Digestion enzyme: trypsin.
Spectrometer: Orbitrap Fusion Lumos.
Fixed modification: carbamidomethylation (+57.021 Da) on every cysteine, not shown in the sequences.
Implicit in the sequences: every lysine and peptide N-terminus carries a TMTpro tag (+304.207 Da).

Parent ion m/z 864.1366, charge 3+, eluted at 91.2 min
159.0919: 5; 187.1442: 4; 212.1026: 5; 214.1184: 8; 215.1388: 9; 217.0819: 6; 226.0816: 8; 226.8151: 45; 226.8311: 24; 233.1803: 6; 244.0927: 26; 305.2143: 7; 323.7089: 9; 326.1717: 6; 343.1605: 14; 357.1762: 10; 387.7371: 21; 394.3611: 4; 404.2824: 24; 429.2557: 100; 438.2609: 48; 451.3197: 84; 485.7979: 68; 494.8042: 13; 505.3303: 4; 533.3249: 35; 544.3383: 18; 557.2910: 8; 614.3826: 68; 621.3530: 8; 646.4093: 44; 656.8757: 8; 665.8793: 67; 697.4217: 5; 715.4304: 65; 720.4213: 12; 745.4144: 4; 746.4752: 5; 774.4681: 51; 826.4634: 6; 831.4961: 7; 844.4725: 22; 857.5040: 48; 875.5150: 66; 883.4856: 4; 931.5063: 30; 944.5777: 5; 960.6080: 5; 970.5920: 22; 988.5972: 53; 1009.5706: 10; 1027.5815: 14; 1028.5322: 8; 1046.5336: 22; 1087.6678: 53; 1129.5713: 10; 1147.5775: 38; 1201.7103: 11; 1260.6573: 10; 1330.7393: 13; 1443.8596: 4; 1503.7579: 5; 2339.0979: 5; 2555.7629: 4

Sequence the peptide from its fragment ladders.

Precursor m/z = 864.1366, charge = 3+, neutral mass = 2589.388 Da.

y ladder (C-terminus first), start = water + proton (19.018):
y1 451.3197: +432.3019 = K(+304.21)
y2 614.3826: +163.0629 = Y
y3 715.4304: +101.0478 = T
y4 844.4725: +129.0421 = E
y5 931.5063: +87.0338 = S
y6 1046.5336: +115.0273 = D
y7 1147.5775: +101.0439 = T
y8 1260.6573: +113.0798 = L/I
y10 1503.7579: +243.1006 = maybe D + Q, or E + N, or G + W; order not shown
The last y ion falls 1086.64 short of MH+, which corresponds to a gap that this step does not resolve

b-ion series, N-terminus onward, starting at 1.007 (a proton):
b1 404.2824: +403.2751 = V with the terminal +304.21
b2 533.3249: +129.0425 = E
b3 646.4093: +113.0844 = L/I
b4 774.4681: +128.0588 = Q
b5 875.5150: +101.0469 = T
b6 988.5972: +113.0822 = L/I
b7 1087.6678: +99.0706 = V
b8 1201.7103: +114.0425 = N

The complement of y 1260.6573 lies 129.03 from b 1201.7103: E

Answer: the peptide is VELQTLVNEITDSETYK, with calculated mass 2589.403 Da. Telling L from I takes more than these masses.

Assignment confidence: 90%
Identified fragments: y1 at 451.3197 | y2 at 614.3826 | y3 at 715.4304 | y4 at 844.4725 | y5 at 931.5063 | y6 at 1046.5336 | y7 at 1147.5775 | y8 at 1260.6573 | y10 at 1503.7579 | b1 at 404.2824 | b2 at 533.3249 | b3 at 646.4093 | b4 at 774.4681 | b5 at 875.5150 | b6 at 988.5972 | b7 at 1087.6678 | b8 at 1201.7103 | y3-H2O at 697.4217 | y4-H2O at 826.4634 | y7-H2O at 1129.5713 | b5-H2O at 857.5040 | b6-H2O at 970.5920 | a2 at 505.3303 | a4 at 746.4752 | a6 at 960.6080 | internal TL-CO at 187.1442 | internal VN at 214.1184 | internal TL at 215.1388 | internal TD at 217.0819 | internal NE-H2O at 226.0816 | internal NE at 244.0927 | internal VNE at 343.1605 | internal NEI at 357.1762 | whole tag at 305.2143